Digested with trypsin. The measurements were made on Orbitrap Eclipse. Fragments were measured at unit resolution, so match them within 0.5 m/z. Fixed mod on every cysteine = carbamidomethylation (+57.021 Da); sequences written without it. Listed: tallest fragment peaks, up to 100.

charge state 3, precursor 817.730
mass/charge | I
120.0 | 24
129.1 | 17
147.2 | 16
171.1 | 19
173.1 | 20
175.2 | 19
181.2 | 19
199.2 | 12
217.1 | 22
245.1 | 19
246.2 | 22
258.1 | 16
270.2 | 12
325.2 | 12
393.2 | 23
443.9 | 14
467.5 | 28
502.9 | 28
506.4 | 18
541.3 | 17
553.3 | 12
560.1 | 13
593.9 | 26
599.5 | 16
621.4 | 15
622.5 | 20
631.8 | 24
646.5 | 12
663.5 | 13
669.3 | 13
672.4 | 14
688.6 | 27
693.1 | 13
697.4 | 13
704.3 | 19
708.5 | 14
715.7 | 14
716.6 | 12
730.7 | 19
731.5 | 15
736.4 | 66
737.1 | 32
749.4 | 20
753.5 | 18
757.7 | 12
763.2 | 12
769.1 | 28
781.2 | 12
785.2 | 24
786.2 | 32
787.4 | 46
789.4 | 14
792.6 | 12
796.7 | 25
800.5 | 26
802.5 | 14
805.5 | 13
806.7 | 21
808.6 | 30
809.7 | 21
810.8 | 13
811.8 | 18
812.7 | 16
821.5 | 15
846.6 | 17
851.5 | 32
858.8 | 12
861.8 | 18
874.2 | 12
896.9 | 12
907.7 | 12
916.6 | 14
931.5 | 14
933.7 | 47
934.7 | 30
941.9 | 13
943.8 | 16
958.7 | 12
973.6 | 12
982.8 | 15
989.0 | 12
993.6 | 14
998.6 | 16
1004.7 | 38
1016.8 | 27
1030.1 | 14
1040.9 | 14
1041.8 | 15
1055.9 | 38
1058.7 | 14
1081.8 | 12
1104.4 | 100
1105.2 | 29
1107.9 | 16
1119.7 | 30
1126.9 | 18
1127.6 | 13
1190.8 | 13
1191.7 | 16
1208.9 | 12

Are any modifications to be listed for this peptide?
Yep: oxidation on M1.

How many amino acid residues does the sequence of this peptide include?
It contains 22 residues.

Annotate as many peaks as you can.
147.2 y1 +K; 246.2 y2 +V; 393.2 y3 +F; 506.4 y4 +I; 621.4 y5 +D; 749.4 y6 +K; 933.7 y8 +PS; 1004.7 y9 +A; 1119.7 y10 +D; 1190.8 y11 +A; 646.5 y12²⁺ +T; 1055.9 y19²⁺; 1104.4 y20²⁺ +P; 736.4 y20³⁺; 245.1 b2 +M[Oxidation]P; 808.6 b15²⁺; 973.6 b18²⁺ +SKD; 1030.1 b19²⁺ +I; 217.1 a2; 934.7 y8+i

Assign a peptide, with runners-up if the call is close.
M[Oxidation]PPPQAFTCNTADAPSKDIFVK [firm, 99%]